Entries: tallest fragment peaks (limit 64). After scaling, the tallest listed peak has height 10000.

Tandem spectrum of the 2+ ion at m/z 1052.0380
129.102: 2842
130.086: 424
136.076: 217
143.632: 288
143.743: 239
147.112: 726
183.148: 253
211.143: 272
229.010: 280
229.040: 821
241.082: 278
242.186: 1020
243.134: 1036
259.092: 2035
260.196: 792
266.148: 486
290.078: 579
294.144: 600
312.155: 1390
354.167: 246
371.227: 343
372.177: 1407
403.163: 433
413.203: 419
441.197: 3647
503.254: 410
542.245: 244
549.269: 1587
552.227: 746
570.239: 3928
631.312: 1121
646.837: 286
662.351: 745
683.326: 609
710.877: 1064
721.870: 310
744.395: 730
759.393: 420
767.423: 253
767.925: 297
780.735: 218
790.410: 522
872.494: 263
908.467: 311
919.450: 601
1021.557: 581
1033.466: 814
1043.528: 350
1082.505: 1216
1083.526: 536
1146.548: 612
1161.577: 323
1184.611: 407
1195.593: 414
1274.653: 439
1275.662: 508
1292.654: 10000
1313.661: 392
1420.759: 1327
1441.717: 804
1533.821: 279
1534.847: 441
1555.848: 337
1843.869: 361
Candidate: [Gln->pyro-Glu]-QSLEELKPIYEQIC[Carbamidomethyl]EIK (99%)
Formula: C94H151N21O31S | Intensity explained: 86% | Bond coverage: 13 of 16 | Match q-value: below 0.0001 | Protein match: GTP-binding protein Di-Ras2 (DIRAS2, Q96HU8) | Protein's organism: Homo sapiens | Measured neutral mass: 2102.061 Da | Stretches of unproven order: Q1-L3, C14-E15
Fragment assignments: 129.10 -> y1-H2O; 130.09 -> y1-NH3; 136.08 -> immonium Y; 147.11 -> y1; 183.15 -> internal PI-CO; 211.14 -> internal PI; 241.08 -> internal EE-H2O; 242.19 -> y2-H2O; 243.13 -> internal LE; 259.09 -> internal EE; 260.20 -> y2; 290.08 -> internal C[Carbamidomethyl]E; 294.14 -> b3-H2O; 312.16 -> b3; 354.17 -> internal LEE-H2O; 371.23 -> y3-H2O; 372.18 -> internal LEE; 403.16 -> internal IC[Carbamidomethyl]E; 413.20 -> a4; 441.20 -> b4; 542.25 -> a5; 549.27 -> y4; 552.23 -> b5-H2O; 570.24 -> b5; 646.84 -> y10²⁺; 662.35 -> y5; 683.33 -> b6; 710.88 -> y11²⁺; 744.40 -> internal PIYEQI; 767.42 -> y12²⁺; 767.93 -> y12²⁺ M+1; 790.41 -> y6; 908.47 -> b8; 919.45 -> y7; 1021.56 -> b9; 1043.53 -> prec-NH3²⁺; 1082.51 -> y8; 1184.61 -> b10; 1195.59 -> y9; 1274.65 -> y10-H2O; 1275.66 -> y10-H2O M+1; 1292.65 -> y10; 1313.66 -> b11; 1420.76 -> y11; 1441.72 -> b12; 1533.82 -> y12; 1843.87 -> b15

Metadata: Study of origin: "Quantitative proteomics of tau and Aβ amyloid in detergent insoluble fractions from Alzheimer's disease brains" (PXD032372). This one is from Homo sapiens. Sample conditions: material: frontal cortex; clinical group: Alzheimer's disease. Cleavage enzyme: trypsin. Fragment spectra were generated by HCD and measured on Orbitrap Eclipse.